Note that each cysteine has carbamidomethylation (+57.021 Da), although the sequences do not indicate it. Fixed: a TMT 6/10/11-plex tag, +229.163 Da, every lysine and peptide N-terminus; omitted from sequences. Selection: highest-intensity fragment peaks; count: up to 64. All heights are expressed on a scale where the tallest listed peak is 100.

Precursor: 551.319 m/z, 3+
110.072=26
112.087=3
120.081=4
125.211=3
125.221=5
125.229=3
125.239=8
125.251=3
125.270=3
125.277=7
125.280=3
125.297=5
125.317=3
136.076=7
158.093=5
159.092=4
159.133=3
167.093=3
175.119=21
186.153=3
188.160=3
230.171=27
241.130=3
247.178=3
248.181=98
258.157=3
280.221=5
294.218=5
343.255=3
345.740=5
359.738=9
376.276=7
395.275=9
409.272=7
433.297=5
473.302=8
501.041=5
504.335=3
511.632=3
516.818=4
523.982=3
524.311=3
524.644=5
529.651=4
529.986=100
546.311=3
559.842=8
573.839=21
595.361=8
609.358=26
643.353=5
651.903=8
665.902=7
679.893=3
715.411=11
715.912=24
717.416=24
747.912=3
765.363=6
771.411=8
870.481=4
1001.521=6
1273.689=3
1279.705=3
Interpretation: KMVQSNAIM(+15.99)R (confident, 99%)
Molecular formula: C64[13C]8H128N18[15N]2O19S2 | Explained intensity: 43% | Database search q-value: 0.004 | Observed mass: 1650.935 Da | Order taken from the database: none
Assignments: 529.986 [p-CH4SO+++], 230.171 [tag ion], 609.358 [b7++], 573.839 [b6++], 175.119 [y1], 359.738 [b2++], 771.411 [y7-CH4SO], 473.302 [b4++], 665.902 [b8++], 409.272 [b3++], 1001.521 [y9-CH4SO], 294.218 [b1++], 643.353 [y6-CH4SO], 158.093 [y1-NH3], 516.818 [b5++], 870.481 [y8-CH4SO], 258.157 [y2-CH4SO], 112.087 [Imm-R-NH3]

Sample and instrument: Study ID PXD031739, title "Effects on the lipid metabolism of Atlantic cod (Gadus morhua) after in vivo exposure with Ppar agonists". The analysed material came from Gadus morhua. Proteins were proteolysed with trypsin. Mass spectrometer: Q Exactive. Fragmentation method: HCD.